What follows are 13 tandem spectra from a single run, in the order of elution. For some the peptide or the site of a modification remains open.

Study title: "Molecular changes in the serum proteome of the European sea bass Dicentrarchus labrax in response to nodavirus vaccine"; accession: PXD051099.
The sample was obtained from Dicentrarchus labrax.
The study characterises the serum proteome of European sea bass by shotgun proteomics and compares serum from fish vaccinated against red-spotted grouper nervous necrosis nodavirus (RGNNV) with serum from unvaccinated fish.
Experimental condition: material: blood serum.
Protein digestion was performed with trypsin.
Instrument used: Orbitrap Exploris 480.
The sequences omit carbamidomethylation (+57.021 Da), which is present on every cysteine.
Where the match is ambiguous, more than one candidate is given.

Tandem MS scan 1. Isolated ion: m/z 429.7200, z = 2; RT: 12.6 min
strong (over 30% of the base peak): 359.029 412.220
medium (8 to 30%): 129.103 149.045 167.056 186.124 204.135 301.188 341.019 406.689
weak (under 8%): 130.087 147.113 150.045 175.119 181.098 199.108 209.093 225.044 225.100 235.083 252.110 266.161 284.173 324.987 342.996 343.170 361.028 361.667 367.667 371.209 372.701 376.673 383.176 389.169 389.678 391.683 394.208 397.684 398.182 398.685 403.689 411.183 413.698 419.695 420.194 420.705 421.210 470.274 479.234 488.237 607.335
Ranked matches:
  NHHVSHK [0.90]
Modified residues: none
Organism: Dicentrarchus labrax
Cleavage: one end was not made by the enzyme
Identified fragments: y1-H2O = 129.103; y1-NH3 = 130.087; y1 = 147.113; b2-NH3 = 235.083; b2 = 252.110; y2-H2O = 266.161; y2 = 284.173; y3 = 371.209; y6^2 = 372.701; b3 = 389.169; prec-NH3^2 = 421.210; y4 = 470.274; b4 = 488.237; y5 = 607.335

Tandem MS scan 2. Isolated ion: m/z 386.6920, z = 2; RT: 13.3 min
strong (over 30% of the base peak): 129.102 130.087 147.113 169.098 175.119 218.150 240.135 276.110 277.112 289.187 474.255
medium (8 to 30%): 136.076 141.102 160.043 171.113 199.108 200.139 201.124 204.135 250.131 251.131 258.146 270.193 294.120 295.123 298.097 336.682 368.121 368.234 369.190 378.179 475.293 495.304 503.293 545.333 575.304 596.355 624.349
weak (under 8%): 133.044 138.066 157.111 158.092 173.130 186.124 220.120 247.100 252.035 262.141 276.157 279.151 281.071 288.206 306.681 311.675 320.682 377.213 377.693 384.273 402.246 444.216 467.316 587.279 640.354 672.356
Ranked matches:
  CHTGLGK [0.30]
Identified fragments: y1-H2O = 129.102; y1-NH3 = 130.087; a1 = 133.044; y1 = 147.113; y2-H2O = 186.124; y2 = 204.135; b2 = 298.097; y6^2 = 306.681; prec-NH3^2 = 378.179; y5 = 475.293

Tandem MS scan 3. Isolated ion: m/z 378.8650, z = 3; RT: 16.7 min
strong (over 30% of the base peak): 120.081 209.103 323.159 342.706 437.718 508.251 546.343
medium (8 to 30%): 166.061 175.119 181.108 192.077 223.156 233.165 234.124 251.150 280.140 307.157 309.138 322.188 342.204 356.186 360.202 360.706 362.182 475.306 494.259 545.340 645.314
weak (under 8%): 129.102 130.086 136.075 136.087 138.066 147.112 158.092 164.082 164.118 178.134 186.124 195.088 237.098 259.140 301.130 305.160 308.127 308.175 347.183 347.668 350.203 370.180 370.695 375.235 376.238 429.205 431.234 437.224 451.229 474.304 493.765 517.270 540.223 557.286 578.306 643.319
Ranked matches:
  FIYHQ(+0.98)NRR [0.40]
  FIYHQN(+0.98)RR [0.25]
Identified fragments, assuming the first: immonium F = 120.081; immonium Y = 136.075; y1-NH3 = 158.092; y1 = 175.119; a2 = 233.165; y5-NH3^2 = 347.668; y5^2 = 356.186; y6-NH3^2 = 429.205; y6^2 = 437.718; y7^2 = 494.259; y4-NH3 = 557.286

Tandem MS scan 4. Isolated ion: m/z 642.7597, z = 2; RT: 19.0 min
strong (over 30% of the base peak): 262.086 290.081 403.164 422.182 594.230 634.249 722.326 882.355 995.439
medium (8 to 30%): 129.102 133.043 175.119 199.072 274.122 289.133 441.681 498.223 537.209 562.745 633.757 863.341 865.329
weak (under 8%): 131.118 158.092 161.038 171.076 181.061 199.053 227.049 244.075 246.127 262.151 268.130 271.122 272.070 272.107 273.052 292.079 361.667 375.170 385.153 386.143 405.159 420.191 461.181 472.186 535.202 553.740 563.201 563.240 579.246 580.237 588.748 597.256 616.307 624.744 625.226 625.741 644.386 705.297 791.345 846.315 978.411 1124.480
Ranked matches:
  CELCKGDCSR [0.99]
Modified residues: only the fixed ones
Cleavage: one end was not made by the enzyme
Identified fragments: a1 = 133.043; y1-NH3 = 158.092; y1 = 175.119; internal LC-CO = 246.127; a2 = 262.086; y2 = 262.151; b2-H2O = 272.070; internal LC = 274.122; internal CK = 289.133; b2 = 290.081; y6^2 = 361.667; a3 = 375.170; b3-H2O = 385.153; b3 = 403.164; y3-NH3 = 405.159; y3 = 422.182; y7^2 = 441.681; internal CKGD = 461.181; y8^2 = 498.223; a4 = 535.202; y4 = 537.209; y9-H2O^2 = 553.740; y9^2 = 562.745; b4 = 563.201; y5 = 594.230; prec-H2O^2 = 633.757; prec-NH3^2 = 634.249; y6-NH3 = 705.297; y6 = 722.326; b7-NH3 = 846.315; b7 = 863.341; y7-NH3 = 865.329; y7 = 882.355; y8-NH3 = 978.411; y8 = 995.439; y9 = 1124.480

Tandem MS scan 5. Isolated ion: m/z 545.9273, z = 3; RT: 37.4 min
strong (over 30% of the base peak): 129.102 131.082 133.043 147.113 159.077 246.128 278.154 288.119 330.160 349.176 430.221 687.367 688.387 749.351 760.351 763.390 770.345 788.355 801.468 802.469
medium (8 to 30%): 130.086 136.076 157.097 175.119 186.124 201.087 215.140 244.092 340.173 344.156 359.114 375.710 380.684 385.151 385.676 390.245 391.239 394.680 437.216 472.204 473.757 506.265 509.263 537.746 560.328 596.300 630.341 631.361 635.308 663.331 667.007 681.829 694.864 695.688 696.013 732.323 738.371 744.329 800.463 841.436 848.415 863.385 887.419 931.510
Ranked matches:
  CLRPCTVNEDLMK [0.75]
Identified fragments: y1-H2O = 129.102; y1-NH3 = 130.086; a1 = 133.043; y1 = 147.113; a2 = 246.128; y2 = 278.154; b5^2 = 344.156; b6-H2O^2 = 385.676; y3 = 391.239; b6^2 = 394.680; b3 = 430.221; internal NEDL = 472.204; y4 = 506.265; b4-H2O = 509.263; y5 = 635.308; y11^2 = 681.829; y6-NH3 = 732.323; y12^2 = 738.371; y6 = 749.351; b6-H2O = 770.345; b6 = 788.355; y7 = 848.415; b7 = 887.419

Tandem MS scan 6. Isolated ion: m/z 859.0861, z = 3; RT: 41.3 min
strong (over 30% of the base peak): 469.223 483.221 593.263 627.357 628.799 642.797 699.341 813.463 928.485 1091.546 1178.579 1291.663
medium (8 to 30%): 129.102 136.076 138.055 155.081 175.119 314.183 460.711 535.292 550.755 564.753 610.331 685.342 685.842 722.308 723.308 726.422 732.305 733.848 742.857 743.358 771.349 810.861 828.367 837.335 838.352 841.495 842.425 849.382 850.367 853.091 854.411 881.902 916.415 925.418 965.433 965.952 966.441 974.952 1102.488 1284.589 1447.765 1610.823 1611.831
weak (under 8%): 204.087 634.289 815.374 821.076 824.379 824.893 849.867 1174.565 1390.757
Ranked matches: unassigned

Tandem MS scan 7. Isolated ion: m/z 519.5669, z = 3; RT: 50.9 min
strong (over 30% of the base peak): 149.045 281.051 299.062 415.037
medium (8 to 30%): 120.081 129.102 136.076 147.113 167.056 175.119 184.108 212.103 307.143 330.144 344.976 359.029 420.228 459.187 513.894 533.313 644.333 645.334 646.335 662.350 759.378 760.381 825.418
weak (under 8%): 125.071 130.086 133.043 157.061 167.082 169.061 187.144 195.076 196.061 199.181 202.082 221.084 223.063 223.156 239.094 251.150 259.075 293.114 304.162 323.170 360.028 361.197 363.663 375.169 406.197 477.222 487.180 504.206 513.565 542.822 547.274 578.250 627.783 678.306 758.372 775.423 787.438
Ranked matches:
  SNTVSDLQQLEER plus a calcium ion in place of two protons (+37.947 Da), site not determined [0.35]
Identified fragments: y1 = 175.119; b2 = 202.082; y2 = 304.162; prec-H2O^3 = 513.565; prec-NH3^3 = 513.894; y9^2 = 578.250; y10^2 = 627.783; y11^2 = 678.306

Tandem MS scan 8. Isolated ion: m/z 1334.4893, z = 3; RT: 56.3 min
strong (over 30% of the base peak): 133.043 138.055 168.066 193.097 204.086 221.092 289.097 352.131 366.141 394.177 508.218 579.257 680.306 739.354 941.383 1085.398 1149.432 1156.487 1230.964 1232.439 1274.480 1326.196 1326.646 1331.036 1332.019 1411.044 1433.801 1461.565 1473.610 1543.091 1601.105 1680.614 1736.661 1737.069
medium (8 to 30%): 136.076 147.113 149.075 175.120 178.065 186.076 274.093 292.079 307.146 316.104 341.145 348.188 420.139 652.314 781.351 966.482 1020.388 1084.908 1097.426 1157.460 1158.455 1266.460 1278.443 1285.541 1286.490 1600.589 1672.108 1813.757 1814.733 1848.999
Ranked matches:
  GYMCQCDYTCLSYEECCRDYESQCTTANSCK isolated at M+2 [0.99]
Modified residues: only the fixed ones
Organism: Dicentrarchus labrax
Identified fragments: immonium C(cam) = 133.043; immonium Y = 136.076; y1 = 147.113; a2 = 193.097; b2 = 221.092; internal CQ = 289.097; internal MC = 292.079; y2 = 307.146; b3 = 352.131; y3 = 394.177; internal MCQ = 420.139; y4 = 508.218; y5 = 579.257; y6 = 680.306; y7 = 781.351; y8 = 941.383; y16^2 = 1020.388; y17^2 = 1084.908; y18^2 = 1149.432; y10 = 1156.487; y19^2 = 1230.964; y20^2 = 1274.480; y21^2 = 1331.036; y22^2 = 1411.044; y23^2 = 1461.565; y24^2 = 1543.091; y25^2 = 1600.589; y25^2 13C = 1601.105; y26-NH3^2 = 1672.108; y26^2 = 1680.614

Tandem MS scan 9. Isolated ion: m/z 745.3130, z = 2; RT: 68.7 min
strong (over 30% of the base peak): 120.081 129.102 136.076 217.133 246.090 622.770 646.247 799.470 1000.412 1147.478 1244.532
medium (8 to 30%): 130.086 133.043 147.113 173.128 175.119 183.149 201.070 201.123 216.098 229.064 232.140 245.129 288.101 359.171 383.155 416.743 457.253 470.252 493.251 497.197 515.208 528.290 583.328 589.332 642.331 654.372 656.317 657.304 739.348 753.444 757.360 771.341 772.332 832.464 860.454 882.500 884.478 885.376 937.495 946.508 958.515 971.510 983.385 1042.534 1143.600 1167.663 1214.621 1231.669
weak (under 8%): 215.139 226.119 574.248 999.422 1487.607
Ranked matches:
  MNPFN(+0.98)NDYFNGR [0.90]
  MNPFNN(+0.98)DYFNGR [0.10]
Modified residues: deamidation on N5
Organism: Dicentrarchus labrax
Identified fragments, assuming the first: immonium F = 120.081; immonium Y = 136.076; y1 = 175.119; internal PF-CO = 217.133; b2-NH3 = 229.064; y2 = 232.140; internal PF = 245.129; b2 = 246.090; internal NPF = 359.171; y4 = 493.251; y9^2 = 574.248; y10^2 = 622.770; y5 = 656.317; y6 = 771.341; y8-NH3 = 983.385; y8 = 1000.412; y9 = 1147.478; y10 = 1244.532

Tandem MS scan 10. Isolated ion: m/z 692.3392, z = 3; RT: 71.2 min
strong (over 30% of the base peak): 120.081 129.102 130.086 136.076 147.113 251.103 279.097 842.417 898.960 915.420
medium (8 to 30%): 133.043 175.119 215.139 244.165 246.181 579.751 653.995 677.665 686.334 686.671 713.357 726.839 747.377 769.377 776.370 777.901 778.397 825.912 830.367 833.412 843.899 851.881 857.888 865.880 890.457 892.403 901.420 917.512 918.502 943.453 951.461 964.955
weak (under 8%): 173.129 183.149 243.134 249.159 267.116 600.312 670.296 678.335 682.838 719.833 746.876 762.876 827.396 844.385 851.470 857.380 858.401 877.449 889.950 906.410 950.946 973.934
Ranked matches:
  DYIEELQTKPEFQAVVK, carrying a calcium ion in place of two protons (+37.947 Da) at an undetermined site [0.90]
Organism: Dicentrarchus labrax
Identified fragments: immonium F = 120.081; y1-H2O = 129.102; y1-NH3 = 130.086; immonium Y = 136.076; y1 = 147.113; y3^2 = 173.129; internal IE-CO = 215.139; internal IE = 243.134; y2 = 246.181; a2 = 251.103; b2 = 279.097; b9^2 = 579.751; y16^3 = 653.995; prec-H2O^3 = 686.334; prec-NH3^3 = 686.671; y13-NH3^2 = 769.377; y13^2 = 777.901; y13^2 13C = 778.397; b13^2 = 830.367; y14-H2O^2 = 833.412; y14^2 = 842.417; b14-NH3^2 = 857.380; b14-NH3^2 13C = 857.888; b14^2 = 865.880; y15-H2O^2 = 889.950; y15-NH3^2 = 890.457; y15^2 = 898.960; b15-H2O^2 = 906.410; b15^2 = 915.420; y8 = 917.512; b16^2 = 964.955

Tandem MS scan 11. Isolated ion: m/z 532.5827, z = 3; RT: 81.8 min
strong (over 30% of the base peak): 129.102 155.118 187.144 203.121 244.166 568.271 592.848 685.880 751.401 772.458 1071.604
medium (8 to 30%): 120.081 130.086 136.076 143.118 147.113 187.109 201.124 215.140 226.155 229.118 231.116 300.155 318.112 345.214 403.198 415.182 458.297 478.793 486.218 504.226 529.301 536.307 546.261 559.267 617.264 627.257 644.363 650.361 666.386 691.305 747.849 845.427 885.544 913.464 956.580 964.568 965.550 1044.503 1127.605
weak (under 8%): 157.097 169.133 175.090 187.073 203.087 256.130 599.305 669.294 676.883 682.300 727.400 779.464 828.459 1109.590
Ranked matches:
  TLMDPIITEYYAK and a calcium ion in place of two protons (+37.947 Da), position not fixed by the fragments [0.40]
Identified fragments: y1-H2O = 129.102; y1-NH3 = 130.086; immonium Y = 136.076; y1 = 147.113; a2 = 187.144; y2-NH3 = 201.124; b2 = 215.140; y9-H2O^2 = 559.267; y9^2 = 568.271; y11-H2O^2 = 682.300; y11^2 = 691.305; y12^2 = 747.849

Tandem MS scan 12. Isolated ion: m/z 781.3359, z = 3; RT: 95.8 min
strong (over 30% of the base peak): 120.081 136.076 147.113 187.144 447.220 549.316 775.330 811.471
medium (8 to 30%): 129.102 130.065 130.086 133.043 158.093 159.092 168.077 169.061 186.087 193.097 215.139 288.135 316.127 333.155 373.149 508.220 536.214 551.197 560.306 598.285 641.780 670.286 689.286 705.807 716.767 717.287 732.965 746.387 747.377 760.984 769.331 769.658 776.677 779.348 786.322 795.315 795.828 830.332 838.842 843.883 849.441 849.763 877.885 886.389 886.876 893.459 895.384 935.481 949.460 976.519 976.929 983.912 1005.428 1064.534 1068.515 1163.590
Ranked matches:
  QGFGYLSPDDTTEFWLGNEK plus a calcium ion in place of two protons (+37.947 Da), site not determined [0.90]
Identified fragments: immonium F = 120.081; y1-H2O = 129.102; y1-NH3 = 130.086; immonium Y = 136.076; y1 = 147.113; a2 = 158.093; immonium W = 159.092; b2-H2O = 168.077; b2-NH3 = 169.061; b2 = 186.087; b3-NH3 = 316.127; b3 = 333.155; b4-NH3 = 373.149; y4 = 447.220; b5-NH3 = 536.214; y5 = 560.306; y11^2 = 689.286; y6 = 746.387; prec-H2O^3 = 775.330; y13-H2O^2 = 786.322; y14-NH3^2 = 830.332; y14^2 = 838.842; y15-NH3^2 = 886.876; y7 = 893.459; y15^2 = 895.384; y17^2 = 1005.428

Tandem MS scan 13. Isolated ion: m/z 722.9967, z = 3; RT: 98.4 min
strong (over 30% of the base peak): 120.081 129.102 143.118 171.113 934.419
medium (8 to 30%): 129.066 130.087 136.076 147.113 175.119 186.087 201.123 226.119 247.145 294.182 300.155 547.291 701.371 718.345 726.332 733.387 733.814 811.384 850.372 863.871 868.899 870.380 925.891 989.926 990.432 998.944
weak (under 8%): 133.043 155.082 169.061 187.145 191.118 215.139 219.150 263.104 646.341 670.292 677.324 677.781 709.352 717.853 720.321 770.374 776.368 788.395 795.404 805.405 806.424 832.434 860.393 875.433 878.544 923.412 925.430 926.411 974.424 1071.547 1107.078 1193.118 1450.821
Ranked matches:
  GLEMDAVAVNEEGIPYFFK + a calcium ion in place of two protons (+37.947 Da) (site open) [0.40]
Identified fragments: immonium F = 120.081; y1-H2O = 129.102; y1-NH3 = 130.087; immonium Y = 136.076; a2 = 143.118; y1 = 147.113; b2 = 171.113; y2 = 294.182; b3 = 300.155; y5 = 701.371; y12^2 = 726.332; y14^2 = 811.384; y15-NH3^2 = 860.393; y15^2 = 868.899; y16^2 = 934.419; y17-H2O^2 = 989.926; y17-NH3^2 = 990.432; y17^2 = 998.944